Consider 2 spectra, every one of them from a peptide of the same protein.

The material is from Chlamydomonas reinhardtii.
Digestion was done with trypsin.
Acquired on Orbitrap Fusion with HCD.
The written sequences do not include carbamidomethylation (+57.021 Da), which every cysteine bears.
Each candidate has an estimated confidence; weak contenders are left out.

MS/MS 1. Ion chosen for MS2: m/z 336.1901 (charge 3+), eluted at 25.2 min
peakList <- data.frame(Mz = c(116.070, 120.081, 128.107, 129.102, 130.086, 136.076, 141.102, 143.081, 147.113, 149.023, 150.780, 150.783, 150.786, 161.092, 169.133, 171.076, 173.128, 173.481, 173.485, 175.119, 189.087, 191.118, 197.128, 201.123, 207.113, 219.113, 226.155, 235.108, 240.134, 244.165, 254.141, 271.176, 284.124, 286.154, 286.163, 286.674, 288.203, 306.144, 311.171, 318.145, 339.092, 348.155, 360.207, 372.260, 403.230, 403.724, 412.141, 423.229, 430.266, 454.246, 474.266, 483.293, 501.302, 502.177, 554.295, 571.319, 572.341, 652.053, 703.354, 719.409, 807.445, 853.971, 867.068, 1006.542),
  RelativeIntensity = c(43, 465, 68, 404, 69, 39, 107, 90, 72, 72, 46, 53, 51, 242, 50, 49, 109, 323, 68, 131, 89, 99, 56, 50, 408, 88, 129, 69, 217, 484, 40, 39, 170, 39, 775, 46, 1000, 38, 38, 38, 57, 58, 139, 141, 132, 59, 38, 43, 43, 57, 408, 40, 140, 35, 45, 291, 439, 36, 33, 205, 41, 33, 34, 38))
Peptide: VTSFAEKPK
Certainty: very strong, 99%
Peak identities:
mz,ion
244.165,y2
120.081,immonium F
572.341,y5
129.102,y1-18
719.409,y6
372.260,y3
501.302,y4
360.207,y6^2
226.155,y2-18
173.128,a2
147.113,y1
130.086,y1-17
403.724,y7^2
348.155,int. FAE
454.246,y8^2
201.123,b2
286.674,y5^2
483.293,y4-18
306.144,int. SFA

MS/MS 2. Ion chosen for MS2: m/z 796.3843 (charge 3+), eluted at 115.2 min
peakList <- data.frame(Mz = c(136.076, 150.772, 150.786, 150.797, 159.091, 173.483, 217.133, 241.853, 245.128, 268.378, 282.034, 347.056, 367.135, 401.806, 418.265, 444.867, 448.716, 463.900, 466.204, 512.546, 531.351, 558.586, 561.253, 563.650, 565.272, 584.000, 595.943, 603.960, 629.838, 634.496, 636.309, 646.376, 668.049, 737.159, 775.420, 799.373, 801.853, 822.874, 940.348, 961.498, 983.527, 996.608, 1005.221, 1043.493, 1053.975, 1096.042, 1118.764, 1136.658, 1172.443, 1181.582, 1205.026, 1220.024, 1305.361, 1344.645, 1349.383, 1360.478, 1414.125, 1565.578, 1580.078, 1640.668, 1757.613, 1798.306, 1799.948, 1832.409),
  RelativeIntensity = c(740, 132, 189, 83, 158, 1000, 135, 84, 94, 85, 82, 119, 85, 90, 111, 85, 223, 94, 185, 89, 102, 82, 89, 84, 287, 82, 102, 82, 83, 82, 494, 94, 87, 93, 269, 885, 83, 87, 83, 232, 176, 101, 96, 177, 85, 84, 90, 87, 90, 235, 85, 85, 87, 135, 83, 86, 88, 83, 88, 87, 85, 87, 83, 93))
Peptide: DHNVVAYPFYGYWEDIGTIK
Certainty: very strong, 99%
Peak identities:
mz,ion
799.373,b7
136.076,immonium Y
636.309,b6
565.272,b5
775.420,y7
1181.582,y10
961.498,y8
448.716,b8^2
466.204,b4
1043.493,b9
159.091,immonium W
1344.645,y11
217.133,int. PF-28
418.265,y4
531.351,y5
646.376,y6
245.128,int. PF
367.135,b3

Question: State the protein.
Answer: Glucose-1-phosphate adenylyltransferase (CHLRE_13g567950v5, A0A2K3CZF3).

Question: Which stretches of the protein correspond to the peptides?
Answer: VTSFAEKPK (254-262), DHNVVAYPFYGYWEDIGTIK (328-347).

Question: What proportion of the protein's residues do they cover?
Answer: In residues: 29 of 512, or 6%.